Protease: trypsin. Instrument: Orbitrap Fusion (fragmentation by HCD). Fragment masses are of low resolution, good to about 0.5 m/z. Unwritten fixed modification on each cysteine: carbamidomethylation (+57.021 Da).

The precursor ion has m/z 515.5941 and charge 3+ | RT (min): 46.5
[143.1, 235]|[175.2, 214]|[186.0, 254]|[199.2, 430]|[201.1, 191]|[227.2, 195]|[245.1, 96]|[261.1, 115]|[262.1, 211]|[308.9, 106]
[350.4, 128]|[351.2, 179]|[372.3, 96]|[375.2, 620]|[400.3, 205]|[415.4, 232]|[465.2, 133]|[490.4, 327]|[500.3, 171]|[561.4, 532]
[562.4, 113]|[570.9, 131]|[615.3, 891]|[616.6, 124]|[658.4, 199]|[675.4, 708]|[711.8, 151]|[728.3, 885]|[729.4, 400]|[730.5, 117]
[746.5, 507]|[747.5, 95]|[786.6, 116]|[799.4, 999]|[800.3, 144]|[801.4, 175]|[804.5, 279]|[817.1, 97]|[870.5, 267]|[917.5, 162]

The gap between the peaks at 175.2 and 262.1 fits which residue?
Gap of 86.9 observed, consistent with residue mass 87.0 for serine (S).

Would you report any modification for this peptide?
No modification to report.

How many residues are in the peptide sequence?
14 residues.

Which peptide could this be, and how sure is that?
DRVEDLAANADLSR - 0.99

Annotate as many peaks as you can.
mz,ion
175.2,y1
262.1,y2
375.2,y3
400.3,b7^2+ or y8-18^2+
490.4,y4
500.3,b4
561.4,y5
562.4,y5 isotope
615.3,b5
658.4,y6-17
675.4,y6
728.3,b6
729.4,b6 isotope
746.5,y7
747.5,y7 isotope
799.4,b7
800.3,b7 isotope
870.5,b8

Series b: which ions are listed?
b4, b5, b6, b7 and b8.

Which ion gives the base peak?
The signal at m/z 799.4 is annotated b7: the first 7 residues (DRVEDLA), charge 1+.

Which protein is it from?
ATP-dependent protease ATPase subunit HslU (hslU, A9W0F3), residues 421 to 434.

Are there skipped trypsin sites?
1, on the C-terminal side of R2.